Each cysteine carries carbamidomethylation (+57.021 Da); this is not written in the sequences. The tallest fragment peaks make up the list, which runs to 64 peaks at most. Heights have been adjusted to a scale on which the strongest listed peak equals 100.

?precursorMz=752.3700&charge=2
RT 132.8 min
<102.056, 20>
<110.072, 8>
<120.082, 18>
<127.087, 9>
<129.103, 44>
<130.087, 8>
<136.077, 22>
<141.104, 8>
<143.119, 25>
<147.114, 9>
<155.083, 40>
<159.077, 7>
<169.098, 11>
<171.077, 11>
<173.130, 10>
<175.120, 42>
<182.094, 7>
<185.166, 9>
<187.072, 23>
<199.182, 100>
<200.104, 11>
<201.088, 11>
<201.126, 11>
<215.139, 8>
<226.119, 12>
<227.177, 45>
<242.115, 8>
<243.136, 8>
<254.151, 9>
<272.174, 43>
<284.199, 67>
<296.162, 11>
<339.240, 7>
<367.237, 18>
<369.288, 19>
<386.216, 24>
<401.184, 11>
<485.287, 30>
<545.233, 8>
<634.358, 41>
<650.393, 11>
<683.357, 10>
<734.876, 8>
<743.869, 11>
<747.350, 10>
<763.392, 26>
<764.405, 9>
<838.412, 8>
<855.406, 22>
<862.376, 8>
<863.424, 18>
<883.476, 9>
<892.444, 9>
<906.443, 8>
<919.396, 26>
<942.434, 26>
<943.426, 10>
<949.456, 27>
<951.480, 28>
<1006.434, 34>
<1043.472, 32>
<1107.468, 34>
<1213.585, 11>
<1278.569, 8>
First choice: LIGLTSGDM(ox)DVNPR (0.90)
Modified residues: oxidation on M9
Elemental formula: C62H106N18O23S
Precursor error: -9.6 ppm
Explained intensity: 44%
Bonds covered: 11 of 13
Protein's organism: Homo sapiens
Measured neutral mass: 1502.725 Da
Peak annotations:
<102.056, 20> ?
<110.072, 8> ?
<120.082, 18> ?
<127.087, 9> ?
<129.103, 44> ?
<130.087, 8> ?
<136.077, 22> ?
<141.104, 8> ?
<143.119, 25> ?
<147.114, 9> ?
<155.083, 40> ?
<159.077, 7> ?
<169.098, 11> ?
<171.077, 11> ?
<173.130, 10> ?
<175.120, 42> y1
<182.094, 7> ?
<185.166, 9> ?
<187.072, 23> ?
<199.182, 100> a2
<200.104, 11> ?
<201.088, 11> ?
<201.126, 11> ?
<215.139, 8> ?
<226.119, 12> ?
<227.177, 45> b2
<242.115, 8> ?
<243.136, 8> ?
<254.151, 9> ?
<272.174, 43> y2
<284.199, 67> b3
<296.162, 11> ?
<339.240, 7> ?
<367.237, 18> ?
<369.288, 19> ?
<386.216, 24> y3
<401.184, 11> ?
<485.287, 30> y4
<545.233, 8> y10-H2O^2
<634.358, 41> ?
<650.393, 11> ?
<683.357, 10> ?
<734.876, 8> ?
<743.869, 11> precursor-NH3^2
<747.350, 10> y6
<763.392, 26> ?
<764.405, 9> ?
<838.412, 8> ?
<855.406, 22> y8-CH4SO
<862.376, 8> y7
<863.424, 18> ?
<883.476, 9> ?
<892.444, 9> ?
<906.443, 8> ?
<919.396, 26> y8
<942.434, 26> y9-CH4SO
<943.426, 10> ?
<949.456, 27> ?
<951.480, 28> ?
<1006.434, 34> y9
<1043.472, 32> ?
<1107.468, 34> y10
<1213.585, 11> y12-CH4SO
<1278.569, 8> ?

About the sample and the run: Material from Homo sapiens was analysed. Sample conditions: material: cell line. Fragmentation technique: HCD.